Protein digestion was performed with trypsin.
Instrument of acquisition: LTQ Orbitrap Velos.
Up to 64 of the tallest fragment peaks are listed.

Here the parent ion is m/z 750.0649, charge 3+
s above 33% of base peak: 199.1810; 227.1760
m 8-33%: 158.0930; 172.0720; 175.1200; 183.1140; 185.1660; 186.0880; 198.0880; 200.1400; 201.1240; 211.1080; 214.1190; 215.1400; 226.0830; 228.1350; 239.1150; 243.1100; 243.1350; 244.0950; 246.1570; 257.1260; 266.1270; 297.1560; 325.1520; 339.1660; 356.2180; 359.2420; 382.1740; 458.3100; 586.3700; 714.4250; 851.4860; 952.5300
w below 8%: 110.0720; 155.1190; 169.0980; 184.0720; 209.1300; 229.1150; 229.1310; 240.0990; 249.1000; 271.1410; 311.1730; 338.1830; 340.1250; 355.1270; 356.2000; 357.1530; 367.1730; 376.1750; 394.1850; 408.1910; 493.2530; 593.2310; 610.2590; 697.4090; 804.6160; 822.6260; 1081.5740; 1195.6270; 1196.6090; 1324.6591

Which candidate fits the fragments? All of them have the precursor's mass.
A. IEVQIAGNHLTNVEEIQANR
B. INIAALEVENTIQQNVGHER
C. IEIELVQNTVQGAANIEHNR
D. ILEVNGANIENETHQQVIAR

ILEVNGANIENETHQQVIAR, labeled D. Matched b and y ions: 2 for A, 2 for B, 4 for C and 13 for D.

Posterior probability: 0.99
Fragment annotation:
175.1200 → y1+
246.1570 → y2+
359.2420 → y3+
458.3100 → y4+
586.3700 → y5+
714.4250 → y6+
851.4860 → y7+
952.5300 → y8+
1081.5740 → y9+
1195.6270 → y10+
1324.6591 → y11+
227.1760 → b2+
356.2180 → b3+
158.0930 → y1-NH3+
229.1310 → y2-NH3+
697.4090 → y6-NH3+
199.1810 → a2+
172.0720 → internal NG
186.0880 → internal AN
200.1400 → internal NI-CO
214.1190 → internal VN
215.1400 → internal LE-CO
226.0830 → internal EN-H2O
228.1350 → internal NI
239.1150 → internal TH
243.1100 → internal NGA
243.1350 → internal LE
244.0950 → internal EN
257.1260 → internal QQ
266.1270 → internal HQ
271.1410 → internal VNG
357.1530 → internal NGAN
367.1730 → internal THQ
394.1850 → internal HQQ
493.2530 → internal HQQV
110.0720 → imm(H)